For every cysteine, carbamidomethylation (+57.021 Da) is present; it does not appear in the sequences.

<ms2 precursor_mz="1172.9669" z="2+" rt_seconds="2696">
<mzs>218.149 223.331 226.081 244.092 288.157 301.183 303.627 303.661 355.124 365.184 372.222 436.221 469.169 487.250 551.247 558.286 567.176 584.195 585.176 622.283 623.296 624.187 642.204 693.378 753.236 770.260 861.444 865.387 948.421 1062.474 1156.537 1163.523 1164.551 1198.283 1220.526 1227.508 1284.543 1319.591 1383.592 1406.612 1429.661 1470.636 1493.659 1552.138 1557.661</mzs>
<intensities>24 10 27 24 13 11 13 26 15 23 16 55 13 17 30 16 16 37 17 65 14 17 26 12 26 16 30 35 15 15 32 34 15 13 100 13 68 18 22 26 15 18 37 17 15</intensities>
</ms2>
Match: ENENDGESSVGTNM(ox)GWADAM(ox)AK, 99%
Elemental formula: C92H141N27O41S2 | Theoretical neutral mass: 2343.9220 Da | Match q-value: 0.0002 | Protein match: RRP15-like protein (RRP15, Q9Y3B9) | Protein's organism: Homo sapiens | Observed mass: 2343.919 Da
Interpreted peaks:
- 218.149: y(2)
- 365.184: y(3)
- 436.221: y(4)
- 551.247: y(5)
- 622.283: y(6)
- 865.387: y(8)
- 1227.508: y(11)
- 1383.592: y(13)
- 1470.636: y(14)
- 1557.661: y(15)
- 244.092: b(2)
- 301.183: y(3)-CH4SO
- 372.222: y(4)-CH4SO
- 487.250: y(5)-CH4SO
- 558.286: y(6)-CH4SO
- 948.421: y(9)-CH4SO
- 1220.526: y(12)-CH4SO
- 1493.659: y(15)-CH4SO
- 226.081: b(2)-H2O
- 355.124: b(3)-H2O
- 469.169: b(4)-H2O
- 584.195: b(5)-H2O
- 585.176: b(5)-NH3
- 642.204: b(6)-NH3
- 770.260: b(7)-H2O

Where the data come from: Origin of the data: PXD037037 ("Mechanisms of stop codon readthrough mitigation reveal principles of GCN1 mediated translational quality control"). Species in the dataset: Caenorhabditis elegans and Homo sapiens. The enzyme used for digestion was trypsin. The fragmentation method was HCD, and the measurements were made on Q Exactive HF.